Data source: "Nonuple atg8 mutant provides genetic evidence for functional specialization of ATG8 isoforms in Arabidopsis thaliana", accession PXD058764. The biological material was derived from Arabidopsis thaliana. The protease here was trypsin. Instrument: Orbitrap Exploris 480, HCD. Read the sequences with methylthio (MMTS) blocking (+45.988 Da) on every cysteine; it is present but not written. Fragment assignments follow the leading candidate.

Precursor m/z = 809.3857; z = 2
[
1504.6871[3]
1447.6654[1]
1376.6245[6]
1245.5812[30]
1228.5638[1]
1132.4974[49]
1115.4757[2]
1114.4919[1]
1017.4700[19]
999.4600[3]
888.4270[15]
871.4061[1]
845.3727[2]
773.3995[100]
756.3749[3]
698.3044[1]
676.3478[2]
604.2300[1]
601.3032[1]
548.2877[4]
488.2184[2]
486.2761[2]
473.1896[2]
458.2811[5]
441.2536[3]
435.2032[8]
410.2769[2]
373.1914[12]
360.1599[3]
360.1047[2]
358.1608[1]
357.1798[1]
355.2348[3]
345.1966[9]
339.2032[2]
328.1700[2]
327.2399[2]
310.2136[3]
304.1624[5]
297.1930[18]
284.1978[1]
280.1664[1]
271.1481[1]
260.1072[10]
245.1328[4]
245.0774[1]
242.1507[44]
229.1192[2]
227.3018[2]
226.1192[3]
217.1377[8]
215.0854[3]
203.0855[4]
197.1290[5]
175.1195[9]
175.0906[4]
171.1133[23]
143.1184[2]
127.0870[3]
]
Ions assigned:
m/z 143.1184: a2
m/z 171.1133: b2
m/z 175.0906: internal AM-CO
m/z 175.1195: y1
m/z 203.0855: internal AM
m/z 217.1377: internal ML-CO
m/z 226.1192: internal PQ
m/z 229.1192: internal LD
m/z 242.1507: b3
m/z 245.0774: internal DE
m/z 245.1328: internal ML
m/z 260.1072: internal GAM
m/z 304.1624: y2
m/z 339.2032: internal PQL
m/z 345.1966: a4
m/z 358.1608: internal LDE
m/z 360.1047: internal DED
m/z 360.1599: internal MLD
m/z 373.1914: b4
m/z 435.2032: y3
m/z 458.2811: a5
m/z 473.1896: internal LDED
m/z 486.2761: b5
m/z 548.2877: y4
m/z 601.3032: b6
m/z 676.3478: y5
m/z 756.3749: y6-NH3
m/z 773.3995: y6
m/z 845.3727: b8
m/z 871.4061: y7-NH3
m/z 888.4270: y7
m/z 999.4600: y8-H2O
m/z 1017.4700: y8
m/z 1114.4919: y9-H2O
m/z 1115.4757: y9-NH3
m/z 1132.4974: y9
m/z 1228.5638: y10-NH3
m/z 1245.5812: y10
m/z 1376.6245: y11
m/z 1447.6654: y12
m/z 1504.6871: y13
Suggested sequence: LGAMLDEDPQLMER, 0.99
Modified residues: none | Formula: C67H112N18O24S2 | Calculated mass: 1616.7538 Da | Source protein: Phragmoplastin DRP1C (DRP1C, Q8LF21) | Taxon: Arabidopsis thaliana | Precursor neutral mass: 1616.757 Da | Order not shown by the fragments: none